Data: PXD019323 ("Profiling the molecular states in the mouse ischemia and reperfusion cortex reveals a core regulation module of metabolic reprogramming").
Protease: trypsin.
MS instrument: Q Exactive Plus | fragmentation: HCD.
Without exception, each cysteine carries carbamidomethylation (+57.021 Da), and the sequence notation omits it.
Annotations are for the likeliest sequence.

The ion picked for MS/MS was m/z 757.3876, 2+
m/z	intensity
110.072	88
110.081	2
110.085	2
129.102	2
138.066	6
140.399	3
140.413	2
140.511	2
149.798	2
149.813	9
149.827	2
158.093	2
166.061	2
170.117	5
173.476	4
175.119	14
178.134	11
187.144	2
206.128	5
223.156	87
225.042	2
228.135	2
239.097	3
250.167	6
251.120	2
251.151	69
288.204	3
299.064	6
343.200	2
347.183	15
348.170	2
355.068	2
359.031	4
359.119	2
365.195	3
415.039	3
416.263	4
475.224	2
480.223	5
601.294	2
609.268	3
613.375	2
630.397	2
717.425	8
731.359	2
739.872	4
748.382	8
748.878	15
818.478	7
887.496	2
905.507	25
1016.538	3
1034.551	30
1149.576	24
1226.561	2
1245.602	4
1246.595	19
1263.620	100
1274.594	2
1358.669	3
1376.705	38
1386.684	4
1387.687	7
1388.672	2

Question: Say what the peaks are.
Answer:
175.119 → y1
288.204 → y2
416.263 → y3
630.397 → y4
717.425 → y5
818.478 → y6
905.507 → y7
1034.551 → y8
1149.576 → y9
1263.620 → y10
1376.705 → y11
251.151 → b2
365.195 → b3
480.223 → b4
609.268 → b5
1226.561 → b10
158.093 → y1-17
887.496 → y7-18
1016.538 → y8-18
1245.602 → y10-18
1246.595 → y10-17
347.183 → b3-18
348.170 → b3-17
223.156 → a2
748.382 → p-18^2
748.878 → p-17^2
228.135 → LN internal
343.200 → K(hib)Q internal
359.119 → NDE internal
110.072 → Imm-H

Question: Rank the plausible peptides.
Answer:
1. HLNDESTSK(hib)QIR (prob. 90%)